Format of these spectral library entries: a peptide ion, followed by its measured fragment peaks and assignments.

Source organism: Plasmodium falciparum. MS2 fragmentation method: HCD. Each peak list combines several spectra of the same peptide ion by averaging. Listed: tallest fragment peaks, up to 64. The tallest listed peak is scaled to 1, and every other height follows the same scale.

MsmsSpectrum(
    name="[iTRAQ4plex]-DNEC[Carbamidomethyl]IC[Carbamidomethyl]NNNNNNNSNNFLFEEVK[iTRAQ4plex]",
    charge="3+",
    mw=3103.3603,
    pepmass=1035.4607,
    mz=[101.07, 102.06, 110.07, 129.10, 133.06, 136.08, 143.12, 145.11, 147.11, 175.12, 183.11, 183.15, 184.07, 185.06, 199.07, 200.14, 201.12, 202.08, 212.07, 212.10, 213.09, 216.10, 226.08, 226.12, 228.14, 228.18, 229.09, 230.08, 233.17, 243.11, 244.09, 245.08, 259.15, 260.14, 261.16, 281.09, 291.22, 309.08, 326.11, 343.14, 344.12, 374.18, 390.29, 404.30, 475.23, 501.32, 503.22, 519.33, 572.25, 630.36, 635.26, 648.37, 663.26, 685.33, 748.34, 776.34, 795.44, 845.36, 908.38, 908.53, 936.37, 1050.41, 1055.60, 1169.64],
    i=[0.08, 0.08, 0.20, 0.21, 0.09, 0.52, 0.05, 0.17, 0.09, 0.13, 0.05, 0.06, 0.12, 0.07, 0.05, 0.11, 0.08, 0.11, 0.16, 0.09, 0.05, 0.10, 0.09, 0.07, 0.14, 0.07, 0.29, 0.18, 0.06, 0.05, 0.12, 0.06, 0.06, 0.09, 0.07, 0.06, 1.00, 0.06, 0.09, 0.07, 0.08, 0.11, 0.35, 0.08, 0.07, 0.11, 0.29, 0.22, 0.22, 0.08, 0.12, 0.28, 0.51, 0.19, 0.09, 0.36, 0.49, 0.08, 0.05, 0.27, 0.12, 0.10, 0.12, 0.07],
    ann=["", "Imm-E", "", "", "", "", "", "cleaved tag", "", "", "", "", "internal NS-H2O", "", "", "", "", "internal NS", "", "", "", "internal NE-CO", "internal NE-H2O", "", "", "", "internal NN", "", "internal FL-CO", "", "internal NE", "", "", "b(1)", "internal FL", "", "y(1)", "", "", "internal NNN", "", "b(2)", "y(2)", "", "a(3)", "y(3)-H2O", "b(3)", "y(3)", "", "y(4)-H2O", "a(4)", "y(4)", "b(4)", "", "a(5)", "b(5)", "y(5)", "", "a(6)", "y(6)", "b(6)", "b(7)", "y(7)", "y(8)"]
)
Estimated confidence: 99%

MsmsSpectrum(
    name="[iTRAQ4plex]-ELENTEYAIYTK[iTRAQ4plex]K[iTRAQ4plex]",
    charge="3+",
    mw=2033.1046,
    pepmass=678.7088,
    mz=[110.07, 136.08, 145.11, 163.12, 167.08, 175.12, 181.06, 199.07, 215.14, 246.16, 246.19, 274.15, 291.21, 301.20, 313.13, 332.73, 348.24, 374.25, 387.24, 388.27, 390.28, 402.25, 404.30, 405.26, 414.26, 432.18, 470.81, 483.24, 506.33, 516.28, 563.33, 563.41, 587.86, 596.33, 602.33, 628.30, 630.32, 636.35, 659.35, 664.04, 664.46, 670.37, 672.71, 683.42, 701.37, 702.90, 703.37, 713.36, 728.39, 731.37, 759.92, 772.41, 789.43, 824.45, 827.52, 842.40, 860.41, 880.99, 930.38, 940.60, 945.51, 1011.65, 1023.48, 1094.51],
    i=[0.14, 0.40, 0.31, 0.09, 0.07, 0.16, 0.08, 0.07, 0.07, 0.08, 0.08, 0.11, 1.00, 0.09, 0.07, 0.08, 0.07, 0.09, 0.16, 0.10, 0.09, 0.13, 0.18, 0.08, 0.48, 0.08, 0.40, 0.07, 0.28, 0.32, 0.41, 0.39, 0.30, 0.14, 0.07, 0.11, 0.40, 0.07, 0.11, 0.07, 0.64, 0.09, 0.21, 0.08, 0.12, 0.07, 0.08, 0.17, 0.07, 0.17, 0.10, 0.11, 0.16, 0.07, 0.80, 0.09, 0.62, 0.15, 0.07, 0.29, 0.42, 0.15, 0.11, 0.11],
    ann=["", "Imm-Y", "cleaved tag", "", "", "", "", "", "", "a(1)", "", "b(1)", "y(1)", "", "", "y(3)^2+", "", "internal TK[iTRAQ4plex]", "b(2)", "", "", "", "", "y(4)-H2O^2+", "y(4)^2+", "", "y(5)^2+", "", "y(6)^2+", "b(3)", "", "y(2)", "y(7)^2+", "", "a(4)", "", "b(4)", "", "", "", "y(3)", "", "prec-H2O^3+", "", "", "y(9)^2+", "a(5)", "b(5)-H2O", "", "b(5)", "y(10)^2+", "", "", "y(11)^2+", "y(4)", "b(6)-H2O", "b(6)", "y(12)^2+", "", "y(5)", "", "y(6)", "b(7)", "b(8)"]
)
Estimated confidence: 99%

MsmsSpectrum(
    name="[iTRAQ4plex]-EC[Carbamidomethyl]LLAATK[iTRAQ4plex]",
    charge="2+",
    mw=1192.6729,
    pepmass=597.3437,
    mz=[110.07, 127.09, 129.10, 133.04, 136.08, 143.10, 143.11, 145.11, 158.09, 175.12, 185.13, 188.15, 216.15, 227.18, 228.18, 230.20, 246.13, 246.16, 246.19, 259.15, 272.07, 274.13, 274.15, 289.21, 290.08, 291.22, 301.20, 312.16, 343.18, 348.24, 374.18, 374.25, 378.25, 385.16, 387.21, 392.26, 402.25, 403.17, 404.30, 405.26, 406.19, 419.28, 428.27, 434.18, 445.29, 456.26, 463.30, 516.33, 519.28, 534.34, 546.28, 547.27, 588.34, 632.36, 647.42, 660.35, 675.42, 731.39, 760.51, 802.43, 822.48, 920.54, 1031.57, 1049.58],
    i=[0.10, 0.06, 0.07, 0.04, 0.10, 0.02, 0.03, 0.86, 0.03, 0.07, 0.04, 0.03, 0.05, 0.03, 0.11, 0.03, 0.13, 0.33, 0.04, 0.02, 0.03, 0.11, 0.43, 0.04, 0.08, 1.00, 0.04, 0.03, 0.06, 0.04, 0.09, 0.05, 0.06, 0.05, 0.06, 0.60, 0.05, 0.07, 0.10, 0.06, 0.13, 0.04, 0.04, 0.54, 0.05, 0.15, 0.47, 0.04, 0.24, 0.57, 0.02, 0.48, 0.07, 0.06, 0.31, 0.23, 0.11, 0.14, 0.09, 0.05, 0.04, 0.13, 0.04, 0.19],
    ann=["", "", "", "Imm-C(cam)", "", "", "", "cleaved tag", "", "", "internal LA", "", "", "internal LL", "", "", "internal C[Carbamidomethyl]L-CO", "a(1)", "", "", "", "internal C[Carbamidomethyl]L", "b(1)", "", "", "y(1)", "", "", "", "", "", "y(2)-H2O", "", "", "internal C[Carbamidomethyl]LL", "y(2)", "", "", "", "", "a(2)", "", "", "b(2)", "y(3)-H2O", "", "y(3)", "y(4)-H2O", "a(3)", "y(4)", "", "b(3)", "prec-H2O^2+", "a(4)", "y(5)", "b(4)", "", "b(5)", "y(6)", "b(6)", "", "y(7)", "", ""]
)
Estimated confidence: 99%

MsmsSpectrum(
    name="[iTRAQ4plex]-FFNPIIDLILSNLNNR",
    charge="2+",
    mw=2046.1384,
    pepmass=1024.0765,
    mz=[110.07, 127.09, 129.10, 136.08, 145.11, 157.10, 158.06, 172.07, 173.06, 175.12, 183.11, 183.15, 184.07, 197.13, 199.18, 200.14, 201.12, 202.08, 211.15, 212.10, 215.14, 226.12, 227.18, 228.14, 228.18, 229.09, 229.12, 242.15, 243.11, 244.09, 258.11, 264.18, 269.13, 285.16, 291.22, 292.18, 300.13, 312.13, 325.19, 328.19, 341.22, 342.20, 386.18, 404.30, 405.26, 413.24, 438.29, 439.26, 456.25, 518.35, 525.30, 551.37, 553.29, 555.32, 650.35, 717.37, 763.43, 793.47, 830.45, 943.54, 1056.62, 1171.65, 1284.74, 1494.87],
    i=[0.17, 0.46, 0.23, 0.43, 0.58, 0.10, 0.25, 0.13, 0.15, 0.35, 0.11, 0.15, 0.10, 0.11, 0.15, 0.17, 0.22, 0.11, 0.20, 0.16, 0.13, 0.15, 0.14, 1.00, 0.14, 0.40, 0.22, 0.10, 0.11, 0.14, 0.15, 0.13, 0.10, 0.11, 0.99, 0.39, 0.27, 0.15, 0.14, 0.11, 0.32, 0.55, 0.10, 0.10, 0.22, 0.14, 0.47, 0.25, 0.55, 0.12, 0.16, 0.16, 0.63, 0.14, 0.26, 0.12, 0.11, 0.17, 0.15, 0.14, 0.46, 0.21, 0.17, 0.33],
    ann=["", "", "", "", "cleaved tag", "", "", "", "", "y(1)", "", "", "", "", "", "", "", "", "", "", "", "", "", "", "", "", "", "", "", "", "", "a(1)", "", "", "", "b(1)", "", "", "internal NPI", "", "", "internal IID", "y(3)-NH3", "", "", "", "", "internal PIID", "", "", "a(3)", "", "b(3)", "", "b(4)", "y(6)", "b(5)", "", "y(7)", "y(8)", "y(9)", "y(10)", "y(11)", "y(13)"]
)
Estimated confidence: 99%

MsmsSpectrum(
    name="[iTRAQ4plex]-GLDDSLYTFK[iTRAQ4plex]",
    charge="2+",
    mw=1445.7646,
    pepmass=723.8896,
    mz=[129.10, 136.08, 145.11, 173.52, 174.14, 175.12, 183.11, 202.13, 226.12, 228.18, 230.20, 274.19, 287.22, 291.22, 301.20, 315.22, 332.24, 388.23, 388.27, 404.30, 430.24, 437.28, 438.28, 495.31, 521.32, 539.33, 544.27, 545.27, 567.36, 575.33, 594.35, 604.31, 614.29, 632.30, 684.38, 701.88, 702.39, 714.88, 717.39, 727.38, 745.39, 802.48, 815.48, 880.45, 890.44, 902.51, 908.45, 991.49, 999.53, 1009.50, 1017.54, 1302.67],
    i=[0.03, 0.14, 0.18, 0.03, 0.07, 0.05, 0.03, 0.15, 0.03, 0.04, 0.03, 0.03, 0.09, 0.69, 0.03, 0.14, 0.07, 0.07, 0.11, 0.04, 0.91, 0.02, 0.57, 0.02, 0.04, 0.60, 0.02, 1.00, 0.02, 0.06, 0.04, 0.03, 0.16, 0.39, 0.05, 0.04, 0.40, 0.14, 0.09, 0.18, 0.20, 0.06, 0.12, 0.04, 0.03, 0.36, 0.11, 0.06, 0.02, 0.03, 0.21, 0.18],
    ann=["", "Imm-Y", "cleaved tag", "", "a(1)", "", "", "b(1)", "", "", "", "y(1)-NH3", "a(2)", "y(1)", "", "b(2)", "", "", "", "", "b(3)", "", "y(2)", "", "y(3)-H2O", "y(3)", "", "b(4)", "", "", "", "a(5)", "b(5)-H2O", "b(5)", "y(4)-H2O", "", "y(4)", "prec-H2O^2+", "a(6)", "b(6)-H2O", "b(6)", "", "y(5)", "a(7)", "b(7)-H2O", "y(6)", "b(7)", "b(8)-H2O", "y(7)-H2O", "b(8)", "y(7)", ""]
)
Estimated confidence: 99%